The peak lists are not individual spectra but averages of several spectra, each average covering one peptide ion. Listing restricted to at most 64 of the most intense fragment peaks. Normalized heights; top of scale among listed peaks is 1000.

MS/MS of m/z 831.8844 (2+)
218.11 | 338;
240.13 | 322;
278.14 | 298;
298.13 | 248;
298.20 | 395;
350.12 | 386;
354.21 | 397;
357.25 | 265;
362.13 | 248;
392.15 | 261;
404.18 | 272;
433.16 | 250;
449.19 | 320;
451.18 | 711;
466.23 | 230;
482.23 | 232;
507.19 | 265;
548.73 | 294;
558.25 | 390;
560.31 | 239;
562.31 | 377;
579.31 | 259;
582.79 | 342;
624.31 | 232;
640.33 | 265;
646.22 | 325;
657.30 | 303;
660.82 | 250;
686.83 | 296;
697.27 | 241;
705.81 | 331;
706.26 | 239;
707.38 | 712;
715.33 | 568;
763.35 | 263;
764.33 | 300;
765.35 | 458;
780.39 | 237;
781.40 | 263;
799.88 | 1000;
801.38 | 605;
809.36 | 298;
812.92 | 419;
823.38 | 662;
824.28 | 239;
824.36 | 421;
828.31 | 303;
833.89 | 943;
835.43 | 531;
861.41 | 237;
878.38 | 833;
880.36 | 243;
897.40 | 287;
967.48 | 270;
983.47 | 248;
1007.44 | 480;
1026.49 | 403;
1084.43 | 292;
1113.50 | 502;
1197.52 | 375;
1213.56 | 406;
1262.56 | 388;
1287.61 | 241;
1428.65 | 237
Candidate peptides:
  AYDTVM(ox)MQQLQYR - leaning
  AYDTVMM(ox)QQLQYR - doubtful
Too few site-determining ions to place the modification firmly.
Fragment ions (best match): 433.16 = b(4)-H2O, 451.18 = b(4), 466.23 = y(3), 548.73 = y(8)-NH3(2+), 579.31 = y(4), 657.30 = y(10)(2+), 697.27 = b(6), 705.81 = y(11)-H2O(2+), 707.38 = y(5), 799.88 = precursor-CH4SO(2+), 828.31 = b(7), 835.43 = y(6), 1084.43 = b(9), 1113.50 = y(8), 1197.52 = b(10), 1428.65 = y(11)

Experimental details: The sample was obtained from Zea mays. For these spectra the fragmentation method was CID.